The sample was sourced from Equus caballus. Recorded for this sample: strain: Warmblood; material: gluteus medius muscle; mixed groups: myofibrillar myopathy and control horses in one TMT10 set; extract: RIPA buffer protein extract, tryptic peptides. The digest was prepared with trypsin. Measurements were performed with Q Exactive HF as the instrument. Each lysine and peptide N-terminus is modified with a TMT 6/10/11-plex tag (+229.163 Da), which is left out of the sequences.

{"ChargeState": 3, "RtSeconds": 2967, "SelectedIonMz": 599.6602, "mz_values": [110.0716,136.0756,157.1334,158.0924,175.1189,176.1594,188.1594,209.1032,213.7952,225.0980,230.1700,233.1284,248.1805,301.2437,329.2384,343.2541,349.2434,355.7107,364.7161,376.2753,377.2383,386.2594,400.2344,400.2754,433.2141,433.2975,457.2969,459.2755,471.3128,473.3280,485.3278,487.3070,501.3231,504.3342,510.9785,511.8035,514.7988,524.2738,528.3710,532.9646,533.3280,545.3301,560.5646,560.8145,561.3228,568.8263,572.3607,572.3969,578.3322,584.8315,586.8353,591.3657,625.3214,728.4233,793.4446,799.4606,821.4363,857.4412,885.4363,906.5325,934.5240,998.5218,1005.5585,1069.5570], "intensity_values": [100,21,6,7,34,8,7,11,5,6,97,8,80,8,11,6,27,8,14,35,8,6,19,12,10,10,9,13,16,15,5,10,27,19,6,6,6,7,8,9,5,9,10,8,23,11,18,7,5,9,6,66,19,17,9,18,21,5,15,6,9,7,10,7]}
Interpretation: FM[+15.9949]TPYIAHSQK (99%)
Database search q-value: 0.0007
From protein: Nebulin (NEB, F6U1P4)
Protein positions: 77-87
Protein's organism: Equus caballus
Order not shown by the fragments: P4-Y5
Peak annotations:
  110.0716 imm. H
  136.0756 imm. Y
  209.1032 internal AH
  225.0980 internal HS
  230.1700 whole tag
  349.2434 a(1)
  355.7107 y(4)-H2O²⁺
  364.7161 y(4)²⁺
  376.2753 y(1)
  377.2383 b(1)
  400.2344 y(5)²⁺
  487.3070 y(2)-NH3
  504.3342 y(2)
  524.2738 b(2)
  561.3228 b(3)-CH4SO
  578.3322 prec-CH4SO³⁺
  586.8353 y(8)²⁺
  591.3657 y(3)
  625.3214 b(3)
  728.4233 y(4)
  799.4606 y(5)
  821.4363 b(5)-CH4SO
  857.4412 a(5)
  885.4363 b(5)
  934.5240 b(6)-CH4SO
  998.5218 b(6)
  1005.5585 b(7)-CH4SO
  1069.5570 b(7)